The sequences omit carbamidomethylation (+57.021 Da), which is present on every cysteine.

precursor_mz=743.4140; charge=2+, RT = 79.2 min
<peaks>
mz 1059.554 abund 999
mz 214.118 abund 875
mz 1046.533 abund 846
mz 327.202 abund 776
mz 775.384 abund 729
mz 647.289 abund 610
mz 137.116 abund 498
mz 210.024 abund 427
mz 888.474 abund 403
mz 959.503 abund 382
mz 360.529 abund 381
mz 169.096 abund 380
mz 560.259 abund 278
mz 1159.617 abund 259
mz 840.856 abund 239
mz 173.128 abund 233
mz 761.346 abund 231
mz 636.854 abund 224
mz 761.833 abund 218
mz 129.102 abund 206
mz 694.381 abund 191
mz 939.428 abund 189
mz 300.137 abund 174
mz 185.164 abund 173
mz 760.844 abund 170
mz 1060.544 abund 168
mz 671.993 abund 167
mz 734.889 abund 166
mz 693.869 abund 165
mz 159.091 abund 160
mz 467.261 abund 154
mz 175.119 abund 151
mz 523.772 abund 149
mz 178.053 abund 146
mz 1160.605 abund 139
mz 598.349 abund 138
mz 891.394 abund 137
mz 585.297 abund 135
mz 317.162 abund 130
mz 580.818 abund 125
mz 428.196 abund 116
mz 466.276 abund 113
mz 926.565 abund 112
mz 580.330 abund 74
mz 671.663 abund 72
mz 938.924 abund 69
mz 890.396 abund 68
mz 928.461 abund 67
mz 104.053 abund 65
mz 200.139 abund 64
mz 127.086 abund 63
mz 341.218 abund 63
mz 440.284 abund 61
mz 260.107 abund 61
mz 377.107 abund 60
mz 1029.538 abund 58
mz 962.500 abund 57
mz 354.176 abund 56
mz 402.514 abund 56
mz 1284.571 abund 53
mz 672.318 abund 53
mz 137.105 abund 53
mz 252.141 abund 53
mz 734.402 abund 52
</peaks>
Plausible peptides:
  VNLLSAIKSPCQR: secure
Modified residues: only the fixed ones
Elemental formula: C63H112N20O19S
Mass error: +0.1 ppm
Backbone bonds with an ion: 10 of 12
Source protein: Tumor necrosis factor (TNF, P01375)
Protein positions: 167-179
Organism: Homo sapiens
Measured neutral mass: 1484.813 Da
Stretches of unproven order: P10-Q12
Assigned peaks: y1 = 175.119 | b2 = 214.118 | b3 = 327.202 | internal NLL = 341.218 | b4 = 440.284 | y9(2+) = 523.772 | y4 = 560.259 | b6 = 598.349 | y11(2+) = 636.854 | y5 = 647.289 | y12(2+) = 693.869 | parent-H2O(2+) = 734.402 | parent-NH3(2+) = 734.889 | y6 = 775.384 | y7 = 888.474 | b9 = 926.565 | y8 = 959.503 | y9 = 1046.533 | y10 = 1159.617

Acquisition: The sample analysed here came from Homo sapiens. Conditions of this sample: material: UPS1 protein standard spike-in; dose: 300 fmol UPS1; method: Q Exactive shotgun LC-MS/MS. The proteins were cleaved with trypsin. The fragments were produced by HCD.